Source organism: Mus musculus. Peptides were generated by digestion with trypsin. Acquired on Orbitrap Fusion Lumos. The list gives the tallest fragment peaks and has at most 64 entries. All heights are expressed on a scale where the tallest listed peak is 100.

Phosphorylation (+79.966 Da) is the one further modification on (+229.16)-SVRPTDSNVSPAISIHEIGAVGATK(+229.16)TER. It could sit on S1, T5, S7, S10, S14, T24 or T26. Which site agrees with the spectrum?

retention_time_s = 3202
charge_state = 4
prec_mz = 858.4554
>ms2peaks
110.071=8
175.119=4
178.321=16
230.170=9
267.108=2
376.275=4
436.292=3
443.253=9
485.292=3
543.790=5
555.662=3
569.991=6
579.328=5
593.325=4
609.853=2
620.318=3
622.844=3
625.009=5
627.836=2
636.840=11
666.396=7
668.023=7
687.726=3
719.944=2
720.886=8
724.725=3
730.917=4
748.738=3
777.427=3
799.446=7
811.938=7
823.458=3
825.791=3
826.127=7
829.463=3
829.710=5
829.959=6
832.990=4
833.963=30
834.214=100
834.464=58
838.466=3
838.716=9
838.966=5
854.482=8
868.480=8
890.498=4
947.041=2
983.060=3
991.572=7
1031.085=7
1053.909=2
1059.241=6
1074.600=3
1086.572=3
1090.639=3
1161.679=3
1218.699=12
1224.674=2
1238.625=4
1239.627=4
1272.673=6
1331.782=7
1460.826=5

Evidence: b10(2+) at 636.840, b12(2+) at 720.886 and b10 at 1272.673. Fits S14. Does not fit S10. b10(2+) at 636.840, b12(2+) at 720.886 and b10 at 1272.673 can be explained by S14 but not by S7. The evidence from b6(2+) at 443.253, b10(2+) at 636.840 and b12(2+) at 720.886 fits S14 and not T5. site: S14 | peptide: (+229.16)-SVRPTDSNVSPAIS(+79.97)IHEIGAVGATK(+229.16)TER.

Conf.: 99%
Assignments:
- y1, 175.119
- y7, 991.572
- y8, 1090.639
- y9, 1161.679
- y10, 1218.699
- y10(2+), 609.853
- y11, 1331.782
- y11(2+), 666.396
- y12, 1460.826
- y12(2+), 730.917
- y13(2+), 799.446
- b6(2+), 443.253
- b8, 1086.572
- b8(2+), 543.790
- b9(2+), 593.325
- b10, 1272.673
- b10(2+), 636.840
- b12(2+), 720.886
- b13(2+), 777.427
- y15-H3PO4(2+), 890.498
- y16-H3PO4(2+), 947.041
- y18-H3PO4(2+), 1031.085
- y19-H3PO4(2+), 1074.600
- y22-H3PO4(2+), 1224.674
- b10-H2O(2+), 627.836
- b14-H3PO4(2+), 811.938
- precursor-H3PO4(4+), 833.963
- immonium H, 110.071
- whole tag, 230.170
- precursor-H3PO4(4+)+i, 834.214
- precursor-H3PO4(4+)+2i, 834.464